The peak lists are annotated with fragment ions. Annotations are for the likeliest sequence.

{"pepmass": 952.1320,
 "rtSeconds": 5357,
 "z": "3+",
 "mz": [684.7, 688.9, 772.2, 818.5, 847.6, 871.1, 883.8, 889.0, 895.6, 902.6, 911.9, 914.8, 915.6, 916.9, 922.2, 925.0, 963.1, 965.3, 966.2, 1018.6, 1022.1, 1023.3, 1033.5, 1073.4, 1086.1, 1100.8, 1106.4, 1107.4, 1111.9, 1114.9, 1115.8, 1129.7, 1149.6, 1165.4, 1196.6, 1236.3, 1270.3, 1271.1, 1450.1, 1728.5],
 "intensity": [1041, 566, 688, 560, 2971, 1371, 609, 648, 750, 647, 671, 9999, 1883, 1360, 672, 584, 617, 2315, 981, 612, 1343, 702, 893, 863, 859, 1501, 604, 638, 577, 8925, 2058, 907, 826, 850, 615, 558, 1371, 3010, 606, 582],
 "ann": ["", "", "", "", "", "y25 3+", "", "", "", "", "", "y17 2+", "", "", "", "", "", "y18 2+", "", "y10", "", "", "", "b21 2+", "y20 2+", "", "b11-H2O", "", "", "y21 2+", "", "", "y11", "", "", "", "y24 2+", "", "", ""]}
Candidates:
1. [Acetyl]-SDAPDVGELTPPNRTLMGPGPSDVHPR (good)
Modifications: acetylation on the N-terminus
Molecular formula: C121H192N36O42S
Explained intensity: 48%
Backbone bonds with an ion: 9 of 26
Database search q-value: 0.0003
Protein: Alanine--glyoxylate aminotransferase family protein (FQA18_13340, A0A6C0UX50)
Neutral mass: 2853.374 Da

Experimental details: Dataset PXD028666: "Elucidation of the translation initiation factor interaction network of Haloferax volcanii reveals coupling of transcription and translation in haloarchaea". Organism(s): Haloferax volcanii. Experimental condition: material: cytoplasmic extract, nickel affinity eluate; extract: His6-tag co-affinity isolation, tryptic digest. Protease for the digest: trypsin. The mass spectrometer used was LTQ Orbitrap Velos, with CID as the fragmentation method. The fragment scans are low resolution (about ±0.5 m/z).